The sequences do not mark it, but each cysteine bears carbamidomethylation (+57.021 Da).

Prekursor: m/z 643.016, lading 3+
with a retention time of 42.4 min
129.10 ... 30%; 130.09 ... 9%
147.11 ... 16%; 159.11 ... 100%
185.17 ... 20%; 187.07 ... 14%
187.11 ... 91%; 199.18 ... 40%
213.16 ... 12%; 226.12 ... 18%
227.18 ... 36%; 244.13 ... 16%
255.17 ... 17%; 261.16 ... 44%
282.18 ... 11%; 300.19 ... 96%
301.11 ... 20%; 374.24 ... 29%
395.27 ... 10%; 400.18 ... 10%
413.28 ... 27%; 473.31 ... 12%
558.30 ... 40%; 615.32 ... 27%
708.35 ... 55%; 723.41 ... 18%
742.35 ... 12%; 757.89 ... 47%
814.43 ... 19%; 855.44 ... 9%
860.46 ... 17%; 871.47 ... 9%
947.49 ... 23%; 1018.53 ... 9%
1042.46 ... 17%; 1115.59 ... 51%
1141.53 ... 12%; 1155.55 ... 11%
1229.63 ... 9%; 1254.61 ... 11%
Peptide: SVILVGENPASHSYVLNK 99%
Mods: none
Monoisotopic mass: 1926.0211 Da
Share of listed intensity explained: 89%
From protein: Bifunctional methylenetetrahydrofolate dehydrogenase/cyclohydrolase, mitochondrial (MTHFD2, P13995)
Residues: 71-88
Protein's organism: Homo sapiens
Measured neutral mass: 1926.026 Da
Annotated peaks: 129.10 y1-H2O | 130.09 y1-NH3 | 147.11 y1 | 159.11 a2 | 185.17 internal VI-CO | 187.07 internal GE | 187.11 b2 | 199.18 internal IL-CO | 213.16 internal VI | 227.18 internal IL | 244.13 y2-NH3 | 261.16 y2 | 282.18 b3-H2O | 300.19 b3 | 301.11 internal GEN | 374.24 y3 | 395.27 b4-H2O | 400.18 internal VGEN | 413.28 b4 | 473.31 y4 | 558.30 y10 2+ | 615.32 y11 2+ | 708.35 y13 2+ | 723.41 y6 | 757.89 y14 2+ | 814.43 y15 2+ | 860.46 y7 | 947.49 y8 | 1018.53 y9 | 1115.59 y10 | 1229.63 y11

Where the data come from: Sample species: Homo sapiens. Fragmented using HCD.